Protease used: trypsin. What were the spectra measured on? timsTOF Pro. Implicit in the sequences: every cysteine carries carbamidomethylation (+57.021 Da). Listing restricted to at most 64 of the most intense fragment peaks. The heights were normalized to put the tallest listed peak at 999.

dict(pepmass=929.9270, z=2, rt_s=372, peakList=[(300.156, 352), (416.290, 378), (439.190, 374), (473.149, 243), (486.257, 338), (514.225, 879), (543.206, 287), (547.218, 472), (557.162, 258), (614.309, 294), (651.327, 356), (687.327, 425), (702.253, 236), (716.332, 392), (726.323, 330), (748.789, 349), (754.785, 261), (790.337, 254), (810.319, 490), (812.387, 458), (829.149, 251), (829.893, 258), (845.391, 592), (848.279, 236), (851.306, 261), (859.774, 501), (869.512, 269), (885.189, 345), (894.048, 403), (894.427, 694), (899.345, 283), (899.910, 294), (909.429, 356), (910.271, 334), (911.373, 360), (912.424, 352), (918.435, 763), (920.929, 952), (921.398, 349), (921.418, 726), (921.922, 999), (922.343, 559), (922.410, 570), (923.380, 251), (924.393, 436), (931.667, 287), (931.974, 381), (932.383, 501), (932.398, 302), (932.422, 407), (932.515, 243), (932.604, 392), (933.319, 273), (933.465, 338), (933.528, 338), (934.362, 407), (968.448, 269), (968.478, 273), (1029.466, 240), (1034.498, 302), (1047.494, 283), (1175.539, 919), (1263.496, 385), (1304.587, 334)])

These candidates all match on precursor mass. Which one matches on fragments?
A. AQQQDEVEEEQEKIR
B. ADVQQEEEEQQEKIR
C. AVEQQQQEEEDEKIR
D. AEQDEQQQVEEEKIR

C. b and y ions with a match: 2 for A, 2 for B, 8 for C and 3 for D.

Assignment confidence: secure, 99%
Peak identities: {"y3": 416.29, "y7": 918.44, "y8": 1047.49, "y9": 1175.54, "y11 2+": 716.33, "y14 2+": 894.43, "b3": 300.16, "b7": 812.39, "y8-H2O": 1029.47, "b8-NH3": 924.39, "parent-H2O 2+": 920.93, "parent-NH3 2+": 921.42, "int EQQQ": 514.23, "parent-NH3 2+ 13C": 921.92}